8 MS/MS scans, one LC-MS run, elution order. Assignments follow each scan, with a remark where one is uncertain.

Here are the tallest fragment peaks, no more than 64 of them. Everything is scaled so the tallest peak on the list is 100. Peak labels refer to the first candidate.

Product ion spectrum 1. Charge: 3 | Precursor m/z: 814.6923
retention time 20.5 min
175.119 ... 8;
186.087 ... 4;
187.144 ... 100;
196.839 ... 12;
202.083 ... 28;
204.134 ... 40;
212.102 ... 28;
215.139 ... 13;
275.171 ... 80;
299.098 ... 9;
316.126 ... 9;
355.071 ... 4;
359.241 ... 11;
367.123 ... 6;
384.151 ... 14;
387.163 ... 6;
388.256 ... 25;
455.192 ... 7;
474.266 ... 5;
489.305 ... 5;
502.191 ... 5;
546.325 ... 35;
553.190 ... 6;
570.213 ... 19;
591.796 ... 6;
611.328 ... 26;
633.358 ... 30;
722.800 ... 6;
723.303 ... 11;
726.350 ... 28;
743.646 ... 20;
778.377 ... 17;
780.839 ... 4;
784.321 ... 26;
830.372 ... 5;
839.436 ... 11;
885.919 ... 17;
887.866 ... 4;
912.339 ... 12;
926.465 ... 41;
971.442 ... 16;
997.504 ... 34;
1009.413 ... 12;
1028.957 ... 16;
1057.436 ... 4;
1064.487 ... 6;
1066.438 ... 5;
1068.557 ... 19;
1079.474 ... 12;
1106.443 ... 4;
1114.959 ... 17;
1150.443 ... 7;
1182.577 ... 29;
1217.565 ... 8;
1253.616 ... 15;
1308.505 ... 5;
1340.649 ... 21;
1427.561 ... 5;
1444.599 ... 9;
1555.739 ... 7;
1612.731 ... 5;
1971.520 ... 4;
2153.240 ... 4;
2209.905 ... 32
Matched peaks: 204.134: y2 +GK, 275.171: y3 +A, 388.256: y4 +I, 489.305: y5 +T, 546.325: y6 +G, 633.358: y7 +S, 1079.474: y11, 215.139: b2 +TI, 1057.436: y22-NH3²⁺, 2209.905: y23-H2O, 187.144: a2, 384.151: int(PNGD), 455.192: int(PNGDA), 570.213: int(PNGDAD)
Likeliest peptide: TIPNGDADVDGNGHGTHC(triox)SGTIAGK - 35%; alternatively other - 65%

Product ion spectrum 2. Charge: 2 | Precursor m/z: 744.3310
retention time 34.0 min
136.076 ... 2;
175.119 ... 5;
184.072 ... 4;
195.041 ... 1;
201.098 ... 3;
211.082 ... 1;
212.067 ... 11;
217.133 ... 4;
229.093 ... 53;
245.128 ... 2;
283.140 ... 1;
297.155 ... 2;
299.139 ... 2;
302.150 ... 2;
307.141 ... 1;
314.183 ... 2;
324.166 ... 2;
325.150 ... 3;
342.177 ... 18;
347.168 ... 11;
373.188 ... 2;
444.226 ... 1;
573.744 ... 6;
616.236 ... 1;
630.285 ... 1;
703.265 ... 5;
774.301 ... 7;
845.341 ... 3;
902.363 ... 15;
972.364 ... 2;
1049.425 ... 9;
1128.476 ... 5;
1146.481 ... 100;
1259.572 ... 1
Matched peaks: 175.119: y1 +R, 347.168: y3 +GD, 616.236: y6 +D(-h2o)GD, 703.265: y7 +S, 774.301: y8 +A, 845.341: y9 +A, 902.363: y10 +G, 1049.425: y11 +F, 1146.481: y12 +P, 573.744: y12²⁺, 1259.572: y13 +I, 630.285: y13²⁺, 229.093: b2 +NN, 342.177: b3 +I, 1128.476: y12-H2O, 211.082: b2-H2O, 212.067: b2-NH3, 324.166: b3-H2O, 325.150: b3-NH3, 201.098: a2, 314.183: a3, 217.133: int(PF-CO), 245.128: int(PF), 302.150: int(PFG), 373.188: int(PFGA), 444.226: int(PFGAA)
Likeliest peptide: NNIPFGAASD(-h2o)GDGDR - 45%; alternatively NNIPFGAASDGD(-h2o)GDR - 45%; alternatively other - 10%

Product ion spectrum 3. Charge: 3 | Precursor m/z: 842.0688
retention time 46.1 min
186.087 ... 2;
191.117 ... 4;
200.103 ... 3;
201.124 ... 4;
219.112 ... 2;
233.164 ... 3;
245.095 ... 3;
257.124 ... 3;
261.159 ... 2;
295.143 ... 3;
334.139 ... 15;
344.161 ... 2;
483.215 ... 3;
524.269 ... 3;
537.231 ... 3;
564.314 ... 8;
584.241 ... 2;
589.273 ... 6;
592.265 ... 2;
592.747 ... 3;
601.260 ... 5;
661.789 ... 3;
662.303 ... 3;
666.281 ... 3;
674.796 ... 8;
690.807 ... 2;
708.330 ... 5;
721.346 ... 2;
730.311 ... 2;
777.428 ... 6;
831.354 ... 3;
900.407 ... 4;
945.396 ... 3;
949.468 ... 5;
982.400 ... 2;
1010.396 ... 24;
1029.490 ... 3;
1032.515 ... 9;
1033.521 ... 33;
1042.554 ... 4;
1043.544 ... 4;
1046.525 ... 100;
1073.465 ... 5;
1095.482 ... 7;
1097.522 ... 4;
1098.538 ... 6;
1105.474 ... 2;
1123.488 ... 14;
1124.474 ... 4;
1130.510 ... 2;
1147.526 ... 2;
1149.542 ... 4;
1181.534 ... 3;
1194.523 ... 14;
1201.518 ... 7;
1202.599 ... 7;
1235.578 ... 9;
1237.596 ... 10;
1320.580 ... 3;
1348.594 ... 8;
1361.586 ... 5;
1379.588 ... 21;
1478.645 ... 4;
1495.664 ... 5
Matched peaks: 564.314: y5, 777.428: y7 +NV, 949.468: y9 +GD, 1046.525: y10 +P, 1202.599: y12 +GV, 1010.396: b8, 1123.488: b9 +L, 1194.523: b10 +A, 661.789: b11²⁺ +Q, 1379.588: b12 +G, 1478.645: b13 +V, 1029.490: y10-NH3, 1105.474: b9-H2O, 1361.586: b12-H2O, 982.400: a8, 1095.482: a9, 186.087: int(QG), 200.103: int(AQ), 257.124: int(AQG), 483.215: int(PGDNV)
Likeliest peptide: SVEM(ox)H(ox)HEQLAQGVPGDNVGFNVK - 20%; alternatively SVEM(ox)HH(ox)EQLAQGVPGDNVGFNVK - 20%; alternatively other - 60%

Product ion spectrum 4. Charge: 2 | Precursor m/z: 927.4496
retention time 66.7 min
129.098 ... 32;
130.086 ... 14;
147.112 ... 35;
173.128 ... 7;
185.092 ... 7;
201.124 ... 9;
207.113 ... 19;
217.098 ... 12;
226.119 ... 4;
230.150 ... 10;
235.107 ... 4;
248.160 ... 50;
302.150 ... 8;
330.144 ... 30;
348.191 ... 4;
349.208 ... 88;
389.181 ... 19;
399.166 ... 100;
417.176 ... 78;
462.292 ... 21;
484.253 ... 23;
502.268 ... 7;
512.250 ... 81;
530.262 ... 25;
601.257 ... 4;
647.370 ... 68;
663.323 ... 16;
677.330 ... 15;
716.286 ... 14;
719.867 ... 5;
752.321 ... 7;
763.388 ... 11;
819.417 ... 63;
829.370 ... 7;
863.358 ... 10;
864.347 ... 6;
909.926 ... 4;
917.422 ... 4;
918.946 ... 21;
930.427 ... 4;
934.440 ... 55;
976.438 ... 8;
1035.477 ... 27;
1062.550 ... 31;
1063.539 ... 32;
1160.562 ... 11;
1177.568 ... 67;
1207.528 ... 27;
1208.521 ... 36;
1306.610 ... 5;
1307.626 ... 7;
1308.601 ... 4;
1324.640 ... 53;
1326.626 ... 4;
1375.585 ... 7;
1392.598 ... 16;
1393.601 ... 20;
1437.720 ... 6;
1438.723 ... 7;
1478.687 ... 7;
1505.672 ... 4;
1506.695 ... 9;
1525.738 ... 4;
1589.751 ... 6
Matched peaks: 147.112: y1 +K, 248.160: y2 +T, 349.208: y3 +T, 462.292: y4 +I, 647.370: y6 +GQ, 819.417: y8 +GD, 934.440: y9 +D, 1062.550: y10 +K, 1177.568: y11 +D, 1324.640: y12 +F, 1437.720: y13 +L, 330.144: b3 +(pyro)-EAF, 417.176: b4 +S, 530.262: b5 +L, 677.330: b6 +F, 1035.477: b9 +DKD, 1207.528: b11 +GD, 1392.598: b13 +GQ, 1505.672: b14 +I, 130.086: y1-NH3, 230.150: y2-H2O, 917.422: y9-NH3, 1306.610: y12-H2O, 1307.626: y12-NH3, 399.166: b4-H2O, 512.250: b5-H2O, 1375.585: b13-NH3, 302.150: a3, 389.181: a4, 502.268: a5, 918.946: prec-NH3²⁺, 173.128: int(SL-CO), 201.124: int(SL), 207.113: int(FS-CO), 217.098: int(FS-H2O), 235.107: int(FS), 348.191: int(FSL), 1208.521: b11 13C, 1393.601: b13 13C, 1438.723: y13 13C
Likeliest peptide: (pyro)-EAFSLFDKDGDGQITTK - 75%; alternatively other - 25%

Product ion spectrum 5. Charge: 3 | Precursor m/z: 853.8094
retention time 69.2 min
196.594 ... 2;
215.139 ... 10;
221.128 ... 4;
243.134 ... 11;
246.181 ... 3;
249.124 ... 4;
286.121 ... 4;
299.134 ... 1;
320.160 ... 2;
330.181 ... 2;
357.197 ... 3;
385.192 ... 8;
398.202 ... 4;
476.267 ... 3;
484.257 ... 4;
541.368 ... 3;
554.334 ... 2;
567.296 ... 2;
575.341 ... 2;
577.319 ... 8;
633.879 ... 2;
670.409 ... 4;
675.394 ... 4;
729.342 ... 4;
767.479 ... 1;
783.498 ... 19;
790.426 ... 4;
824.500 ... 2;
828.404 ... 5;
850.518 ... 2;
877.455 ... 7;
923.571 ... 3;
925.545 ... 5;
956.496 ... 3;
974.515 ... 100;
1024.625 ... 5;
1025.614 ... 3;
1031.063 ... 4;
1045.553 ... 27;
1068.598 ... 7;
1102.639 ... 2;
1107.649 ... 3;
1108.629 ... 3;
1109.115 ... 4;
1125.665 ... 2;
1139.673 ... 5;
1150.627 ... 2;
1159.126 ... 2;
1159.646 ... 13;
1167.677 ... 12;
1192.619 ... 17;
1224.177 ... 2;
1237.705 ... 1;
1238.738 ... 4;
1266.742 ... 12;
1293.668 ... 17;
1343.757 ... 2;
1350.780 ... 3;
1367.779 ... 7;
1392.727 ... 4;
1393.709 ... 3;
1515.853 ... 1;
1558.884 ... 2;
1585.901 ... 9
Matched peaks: 246.181: y2 +VK, 476.267: y4 +TE, 577.319: y5 +T, 790.426: y7 +NV, 877.455: y8 +S, 974.515: y9 +P, 1045.553: y10 +A, 1192.619: y11 +F, 1293.668: y12 +T, 1392.727: y13 +V, 1108.629: y21²⁺, 1159.126: y22²⁺ +T, 243.134: b2 +IE, 783.498: b7, 1068.598: b10 +PGM, 1167.677: b11 +V, 1266.742: b12 +V, 633.879: b12²⁺, 1367.779: b13 +T, 1585.901: b15 +FA, 330.181: y6-NH3²⁺, 956.496: y9-H2O, 1150.627: y22-NH3²⁺, 575.341: b11-H2O²⁺, 1350.780: b13-NH3, 675.394: b13-H2O²⁺, 215.139: a2, 221.128: int(TF-CO), 249.124: int(TF), 286.121: int(PGM), 299.134: int(PSN), 320.160: int(TFA), 385.192: int(PGMV), 398.202: int(PSNV), 484.257: int(PGMVV)
Likeliest peptide: IETGVLK(me3)PGMVVTFAPSNVTTEVK - 85%; alternatively other - 15%

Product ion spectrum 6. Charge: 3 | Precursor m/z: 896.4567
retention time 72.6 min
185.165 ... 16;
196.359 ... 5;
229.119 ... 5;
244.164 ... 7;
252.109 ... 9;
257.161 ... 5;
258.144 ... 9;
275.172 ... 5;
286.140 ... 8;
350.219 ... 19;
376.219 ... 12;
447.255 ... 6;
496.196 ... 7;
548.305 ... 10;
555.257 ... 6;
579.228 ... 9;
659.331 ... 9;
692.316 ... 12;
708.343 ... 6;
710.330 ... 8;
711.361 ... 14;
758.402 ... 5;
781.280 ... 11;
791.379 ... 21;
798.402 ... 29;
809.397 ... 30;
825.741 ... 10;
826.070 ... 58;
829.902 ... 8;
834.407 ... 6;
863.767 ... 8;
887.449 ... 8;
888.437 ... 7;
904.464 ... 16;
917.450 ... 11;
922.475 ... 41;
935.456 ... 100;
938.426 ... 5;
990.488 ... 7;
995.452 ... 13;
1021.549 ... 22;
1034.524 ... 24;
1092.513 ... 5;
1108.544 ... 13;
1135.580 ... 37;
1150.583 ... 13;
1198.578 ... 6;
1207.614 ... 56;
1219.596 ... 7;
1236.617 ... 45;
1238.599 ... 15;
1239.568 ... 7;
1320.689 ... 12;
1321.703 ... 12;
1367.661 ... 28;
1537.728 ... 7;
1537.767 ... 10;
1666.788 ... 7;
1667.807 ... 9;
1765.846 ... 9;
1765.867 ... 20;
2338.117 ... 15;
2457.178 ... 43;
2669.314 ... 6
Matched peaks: 275.172: y2 +QK, 376.219: y3 +T, 447.255: y4 +A, 548.305: y5 +T, 711.361: y6 +Y, 798.402: y7 +S, 935.456: y8 +H, 1034.524: y9 +V, 1135.580: y10 +T, 1236.617: y11 +T, 1367.661: y12 +M, 1537.767: y14 +GL, 1666.788: y15 +E, 1765.867: y16 +V, 2338.117: y21, 825.741: y22³⁺ +H, 350.219: b3 +VIH, 708.343: b6 +D(-h2o)NF, 809.397: b7 +T, 922.475: b8 +I, 1021.549: b9 +V, 1150.583: b10 +E, 1207.614: b11 +G, 1320.689: b12 +L, 257.161: y2-H2O, 258.144: y2-NH3, 917.450: y8-H2O, 1219.596: y11-NH3, 2457.178: y22-H2O, 791.379: b7-H2O, 904.464: b8-H2O, 1198.578: b22-NH3²⁺, 185.165: a2, 229.119: int(VE), 286.140: int(VEG), 496.196: int(HD(-h2o)NF), 1321.703: b12 13C
Likeliest peptide: VIHD(-h2o)NFTIVEGLMTTVHSYTATQK - 85%; alternatively other - 15%

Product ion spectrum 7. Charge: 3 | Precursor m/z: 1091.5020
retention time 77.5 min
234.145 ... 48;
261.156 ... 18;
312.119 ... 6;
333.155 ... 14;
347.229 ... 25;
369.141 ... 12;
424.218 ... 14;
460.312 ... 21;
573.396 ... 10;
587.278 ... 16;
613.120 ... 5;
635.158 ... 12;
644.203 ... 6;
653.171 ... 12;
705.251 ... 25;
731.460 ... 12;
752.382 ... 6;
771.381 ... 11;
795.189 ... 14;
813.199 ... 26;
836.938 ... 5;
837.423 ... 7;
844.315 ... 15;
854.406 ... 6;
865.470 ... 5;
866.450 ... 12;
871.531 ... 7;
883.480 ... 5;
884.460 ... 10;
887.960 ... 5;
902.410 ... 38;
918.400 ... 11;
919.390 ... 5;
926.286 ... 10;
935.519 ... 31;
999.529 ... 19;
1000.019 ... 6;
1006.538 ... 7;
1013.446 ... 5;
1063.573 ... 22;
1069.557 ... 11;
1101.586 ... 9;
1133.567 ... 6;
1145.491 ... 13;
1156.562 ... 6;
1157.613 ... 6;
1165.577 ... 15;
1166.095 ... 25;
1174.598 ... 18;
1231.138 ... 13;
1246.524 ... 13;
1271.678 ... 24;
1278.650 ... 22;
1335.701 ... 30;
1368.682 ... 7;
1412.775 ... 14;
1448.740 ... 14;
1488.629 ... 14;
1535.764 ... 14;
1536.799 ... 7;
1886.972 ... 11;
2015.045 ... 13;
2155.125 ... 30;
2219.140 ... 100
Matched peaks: 234.145: y2 +SK, 347.229: y3 +I, 460.312: y4 +L, 573.396: y5 +L, 731.460: y7 +GT, 935.519: y9 +GM(ox), 1063.573: y11 +GA, 1335.701: y15, 836.938: y18²⁺ +HSL, 2015.045: y21 +QIT, 2219.140: y23 +GF, 653.171: b6, 813.199: b7 +C(cam), 926.286: b8 +L, 999.529: y21-NH3²⁺, 1165.577: y24-NH3²⁺, 312.119: b3-H2O, 369.141: b4-H2O, 635.158: b6-H2O, 795.189: b7-H2O, 333.155: int(QGF)
Likeliest peptide: EAEGC(triox)DC(cam)LQGFQITHSLGGGTGAGM(ox)GTLLISK - 85%; alternatively other - 15%

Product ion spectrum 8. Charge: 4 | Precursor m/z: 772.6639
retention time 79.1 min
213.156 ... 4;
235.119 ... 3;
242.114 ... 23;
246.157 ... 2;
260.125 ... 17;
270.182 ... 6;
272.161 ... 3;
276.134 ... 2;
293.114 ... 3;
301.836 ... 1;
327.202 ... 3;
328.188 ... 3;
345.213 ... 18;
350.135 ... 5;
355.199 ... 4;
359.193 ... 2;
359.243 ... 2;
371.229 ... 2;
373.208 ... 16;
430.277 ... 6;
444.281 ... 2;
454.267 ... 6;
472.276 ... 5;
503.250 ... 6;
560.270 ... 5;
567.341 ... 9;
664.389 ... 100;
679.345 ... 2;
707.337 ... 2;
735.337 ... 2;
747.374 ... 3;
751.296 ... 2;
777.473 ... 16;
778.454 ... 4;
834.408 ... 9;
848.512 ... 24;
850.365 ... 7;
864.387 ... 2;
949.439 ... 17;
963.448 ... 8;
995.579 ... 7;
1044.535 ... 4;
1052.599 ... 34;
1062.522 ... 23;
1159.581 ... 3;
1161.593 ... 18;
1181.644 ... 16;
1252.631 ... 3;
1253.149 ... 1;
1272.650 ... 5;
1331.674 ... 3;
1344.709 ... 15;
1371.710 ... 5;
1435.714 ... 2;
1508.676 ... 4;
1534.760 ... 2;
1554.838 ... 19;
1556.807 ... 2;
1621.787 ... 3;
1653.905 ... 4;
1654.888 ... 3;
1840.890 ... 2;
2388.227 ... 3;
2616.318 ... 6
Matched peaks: 246.157: y2 +AR, 359.243: y3 +I, 430.277: y4 +A, 567.341: y5 +H, 664.389: y6 +P, 777.473: y7 +L, 848.512: y8 +A, 995.579: y9 +F, 1052.599: y10 +G, 1181.644: y11 +E, 1344.709: y12 +Y, 1554.838: y14 +PI, 1653.905: y15 +V, 2388.227: y23, 260.125: b3 +TTG, 373.208: b4 +I, 472.276: b5 +V, 242.114: b3-H2O, 355.199: b4-H2O, 454.267: b5-H2O, 345.213: a4, 444.281: a5, 235.119: int(PH), 270.182: int(GIV), 272.161: int(TGI), 276.134: int(GFA), 293.114: int(YE), 328.188: int(VLD), 350.135: int(YEG), 371.229: int(TGIV), 503.250: int(PIYE), 560.270: int(PIYEG), 707.337: int(PIYEGF)
Likeliest peptide: TTGIVLDSGD(-h2o)GVTHVVPIYEGFALPHAIAR - 40%; alternatively TTGIVLD(-h2o)SGDGVTHVVPIYEGFALPHAIAR - 35%; alternatively TTGIVLDS(-h2o)GDGVTHVVPIYEGFALPHAIAR - 10%; alternatively TTGIVLDSGDGVT(-h2o)HVVPIYEGFALPHAIAR - 5%

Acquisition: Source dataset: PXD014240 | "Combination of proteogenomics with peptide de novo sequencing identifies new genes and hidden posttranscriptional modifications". The sample under study is from Sordaria macrospora. The sample: strain: R19027 (wild type); genotype: wild type; genome: PRJNA391581; material: mycelium; time: 7 days; medium: BMM liquid medium; method: trypsin digestion, pH 8. The protease used was trypsin.